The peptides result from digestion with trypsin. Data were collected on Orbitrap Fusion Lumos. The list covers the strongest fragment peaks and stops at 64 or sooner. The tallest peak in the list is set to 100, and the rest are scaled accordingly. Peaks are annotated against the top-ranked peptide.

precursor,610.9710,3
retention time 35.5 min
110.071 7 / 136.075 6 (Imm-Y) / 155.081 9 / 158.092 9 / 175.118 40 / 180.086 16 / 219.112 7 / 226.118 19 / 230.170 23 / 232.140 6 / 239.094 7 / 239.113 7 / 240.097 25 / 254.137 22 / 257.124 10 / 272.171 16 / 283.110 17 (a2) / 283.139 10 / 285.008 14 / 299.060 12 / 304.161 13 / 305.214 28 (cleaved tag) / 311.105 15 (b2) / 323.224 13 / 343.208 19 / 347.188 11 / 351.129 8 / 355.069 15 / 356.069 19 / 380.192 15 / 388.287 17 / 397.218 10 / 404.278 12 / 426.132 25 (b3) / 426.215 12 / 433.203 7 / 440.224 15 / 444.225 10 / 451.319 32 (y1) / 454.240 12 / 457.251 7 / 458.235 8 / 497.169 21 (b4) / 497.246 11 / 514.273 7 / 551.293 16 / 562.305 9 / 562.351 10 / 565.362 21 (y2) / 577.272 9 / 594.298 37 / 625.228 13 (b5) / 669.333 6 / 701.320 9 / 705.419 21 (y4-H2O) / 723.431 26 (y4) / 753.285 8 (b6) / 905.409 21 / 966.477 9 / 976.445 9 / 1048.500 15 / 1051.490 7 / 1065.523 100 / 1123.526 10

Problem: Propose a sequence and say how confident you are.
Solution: M(+15.99)YDAQQQQVGTNK(+304.21), 0.99

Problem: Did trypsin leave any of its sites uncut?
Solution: The peptide contains none.

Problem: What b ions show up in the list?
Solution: b2, b3, b4, b5 and b6.

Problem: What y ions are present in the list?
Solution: y1, y2 and y4.

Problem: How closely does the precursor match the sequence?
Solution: Error +0.5 ppm vs. calculated m/z 610.9707.